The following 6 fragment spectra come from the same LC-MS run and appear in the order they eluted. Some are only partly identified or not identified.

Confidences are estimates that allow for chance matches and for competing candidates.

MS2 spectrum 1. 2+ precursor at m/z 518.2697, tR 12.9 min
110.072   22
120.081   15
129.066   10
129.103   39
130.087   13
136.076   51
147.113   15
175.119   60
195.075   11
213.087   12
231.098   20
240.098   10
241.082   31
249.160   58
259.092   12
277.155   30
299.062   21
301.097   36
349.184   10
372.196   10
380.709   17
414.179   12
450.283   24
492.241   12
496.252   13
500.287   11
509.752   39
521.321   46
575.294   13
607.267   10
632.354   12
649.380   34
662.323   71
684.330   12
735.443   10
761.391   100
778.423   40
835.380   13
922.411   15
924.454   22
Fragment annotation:
ion	m/z
y1 +K	147.11
y7	735.44
b2 +M[+15.9949]H[+15.9949]	301.10
b3 +L	414.18
y1-H2O	129.10
y1-NH3	130.09
p-NH3²⁺	509.75
Imm-H	110.07
Imm-Y	136.08
Match: M[+15.9949]H[+15.9949]LYLGAAK
Posterior probability: 0.35
Not ruled out: anything else, probability 0.65

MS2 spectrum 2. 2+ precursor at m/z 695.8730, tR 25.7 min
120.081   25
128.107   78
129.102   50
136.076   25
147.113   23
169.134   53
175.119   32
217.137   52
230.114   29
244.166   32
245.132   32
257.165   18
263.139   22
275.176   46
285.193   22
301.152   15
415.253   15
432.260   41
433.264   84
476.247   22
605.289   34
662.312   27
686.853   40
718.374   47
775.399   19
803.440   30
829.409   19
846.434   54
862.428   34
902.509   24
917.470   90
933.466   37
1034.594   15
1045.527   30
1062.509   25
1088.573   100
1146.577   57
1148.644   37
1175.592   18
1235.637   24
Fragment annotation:
ion	m/z
y1 +K	147.11
y7	803.44
y8 +V	902.51
y10 +GE	1088.57
y11 +F	1235.64
y1-H2O	129.10
a1	128.11
a2	275.18
Imm-F	120.08
Match: [+42.0106]-LFGEVTRPTNSK
Posterior probability: 0.35
Not ruled out: anything else, probability 0.65

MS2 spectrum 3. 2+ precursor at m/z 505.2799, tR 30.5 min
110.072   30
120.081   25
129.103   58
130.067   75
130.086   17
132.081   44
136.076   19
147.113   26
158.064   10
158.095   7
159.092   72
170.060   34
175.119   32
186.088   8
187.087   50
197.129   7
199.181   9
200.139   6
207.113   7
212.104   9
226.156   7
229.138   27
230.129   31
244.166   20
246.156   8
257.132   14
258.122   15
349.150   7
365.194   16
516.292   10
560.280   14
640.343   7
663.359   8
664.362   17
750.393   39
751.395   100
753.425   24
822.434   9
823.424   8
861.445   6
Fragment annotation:
ion	m/z
y1 +K	147.11
y5	640.34
y6 +I	753.43
b1 +[+26.0157]-M	158.06
b2 +V	257.13
y1-H2O	129.10
y1-NH3	130.09
a1	130.07
a2	229.14
int(INH)	365.19
Imm-H	110.07
Match: [+26.0157]-MVINHLEK
Posterior probability: 0.55
Not ruled out: anything else, probability 0.45

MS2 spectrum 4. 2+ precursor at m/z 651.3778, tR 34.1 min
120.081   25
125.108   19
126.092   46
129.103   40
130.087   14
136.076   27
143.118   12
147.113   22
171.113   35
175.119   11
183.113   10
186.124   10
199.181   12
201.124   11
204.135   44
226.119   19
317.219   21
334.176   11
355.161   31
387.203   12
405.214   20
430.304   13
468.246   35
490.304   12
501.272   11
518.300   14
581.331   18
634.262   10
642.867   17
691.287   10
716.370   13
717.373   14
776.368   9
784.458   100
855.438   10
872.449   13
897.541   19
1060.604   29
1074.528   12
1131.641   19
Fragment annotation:
ion	m/z
y1 +K	147.11
y2 +G	204.14
y3 +L	317.22
y4 +L	430.30
y7 +PQE	784.46
y8 +L	897.54
y9 +Y	1060.60
y10 +A	1131.64
b1 +[+42.0106]-K	171.11
b3 +AY	405.21
b4 +L	518.30
b7 +PQE	872.45
y1-H2O	129.10
y1-NH3	130.09
y2-H2O	186.12
b3-H2O	387.20
b4-NH3	501.27
a1	143.12
a4	490.30
p-NH3²⁺	642.87
int(PQ)	226.12
int(PQE)	355.16
int(LPQE)	468.25
int(PQELL)	581.33
Imm-Y	136.08
Match: [+42.0106]-KAYLPQELLGK
Posterior probability: 0.90

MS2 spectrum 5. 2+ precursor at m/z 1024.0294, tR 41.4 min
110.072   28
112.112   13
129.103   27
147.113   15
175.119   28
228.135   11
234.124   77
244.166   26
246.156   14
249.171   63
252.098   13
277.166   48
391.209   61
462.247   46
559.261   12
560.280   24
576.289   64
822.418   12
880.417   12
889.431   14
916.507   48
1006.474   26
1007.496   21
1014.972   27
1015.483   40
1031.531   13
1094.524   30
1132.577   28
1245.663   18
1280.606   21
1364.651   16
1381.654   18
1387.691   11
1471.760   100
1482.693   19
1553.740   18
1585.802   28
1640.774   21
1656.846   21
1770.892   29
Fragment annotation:
ion	m/z
y1 +R	175.12
y8	916.51
y9 +D	1031.53
y10 +T	1132.58
y11 +L	1245.66
y13 +PE	1471.76
y14 +N	1585.80
y15 +A	1656.85
y16 +N	1770.89
b2 +[+26.0157]-IH	277.17
b3 +N	391.21
b4 +A	462.25
b5 +N	576.29
b5-NH3	559.26
a1	112.11
a2	249.17
Imm-H	110.07
Match: [+26.0157]-IHNANPELTDGQIQAMLR
Posterior probability: 0.90

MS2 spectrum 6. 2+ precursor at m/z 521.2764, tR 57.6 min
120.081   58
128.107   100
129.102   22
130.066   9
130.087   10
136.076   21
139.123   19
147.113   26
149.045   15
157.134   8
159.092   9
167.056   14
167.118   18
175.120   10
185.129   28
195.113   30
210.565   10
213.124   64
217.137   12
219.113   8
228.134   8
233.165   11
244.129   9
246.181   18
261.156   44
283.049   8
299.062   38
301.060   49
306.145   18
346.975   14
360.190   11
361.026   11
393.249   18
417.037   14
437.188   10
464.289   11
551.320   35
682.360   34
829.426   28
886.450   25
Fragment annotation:
ion	m/z
y1 +K	147.11
y2 +V	246.18
y3 +F	393.25
y4 +A	464.29
y5 +S	551.32
y6 +M	682.36
y7 +F	829.43
y8 +G	886.45
b2 +[+42.0106]-LG	213.12
b3 +F	360.19
y1-H2O	129.10
y1-NH3	130.09
b2-H2O	195.11
a1	128.11
a2	185.13
int(AF)	219.11
int(SAF)	306.15
int(FMSA)	437.19
Imm-F	120.08
Match: [+42.0106]-LGFMSAFVK
Posterior probability: 0.85
Not ruled out: anything else, probability 0.15

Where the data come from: Source organism: Homo sapiens. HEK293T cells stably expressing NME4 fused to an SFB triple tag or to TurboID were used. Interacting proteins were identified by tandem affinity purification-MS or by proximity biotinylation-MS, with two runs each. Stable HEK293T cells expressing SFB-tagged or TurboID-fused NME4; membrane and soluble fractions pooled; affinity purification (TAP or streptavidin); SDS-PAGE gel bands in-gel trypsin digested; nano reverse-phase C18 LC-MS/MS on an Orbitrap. Sample details: strain: HEK293T; material: cells; treatment: bait: NME4. Proteins were subjected to digestion with trypsin. Instrument: Q Exactive HF (fragmentation by HCD).